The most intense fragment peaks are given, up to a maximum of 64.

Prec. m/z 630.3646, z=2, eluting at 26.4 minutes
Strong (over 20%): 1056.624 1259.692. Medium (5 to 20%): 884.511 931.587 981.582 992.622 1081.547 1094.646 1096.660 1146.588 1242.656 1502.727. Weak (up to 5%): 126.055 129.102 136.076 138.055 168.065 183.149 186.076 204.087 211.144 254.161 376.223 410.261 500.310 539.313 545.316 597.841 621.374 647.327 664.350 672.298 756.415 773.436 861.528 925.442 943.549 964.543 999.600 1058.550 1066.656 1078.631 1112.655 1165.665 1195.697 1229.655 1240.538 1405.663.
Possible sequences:
  YPKRPNKPLF | 99%
Elemental formula: C61H94N16O13
Precursor error: -3.2 ppm
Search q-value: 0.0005
Protein: NAD(P)H-hydrate epimerase (NAXE, Q8NCW5)
Order not shown by the fragments: K3-R4, P5-N6, P8-L9
Interpreted peaks:
mz,ion
136.08,imm(Y)
376.22,y3
500.31,y8++
539.31,b9-NH3++
545.32,b4
756.42,b6
884.51,b7
964.54,b8-NH3
999.60,y8
1066.66,a9
1094.65,b9
1096.66,y9

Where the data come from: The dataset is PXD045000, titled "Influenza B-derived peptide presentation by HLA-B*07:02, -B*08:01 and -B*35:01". The sample analysed here came from Homo sapiens. Sample details: strain: C1R.B*07:02; material: B-lymphoblastoid cells; genotype: transfected with HLA-B*07:02; treatment: uninfected; extract: HLA class I peptides immunopurified with W6/32 antibody; fraction: pool 7. Measurement was carried out with no protease digestion. The mass spectrometer used for acquisition was Q Exactive.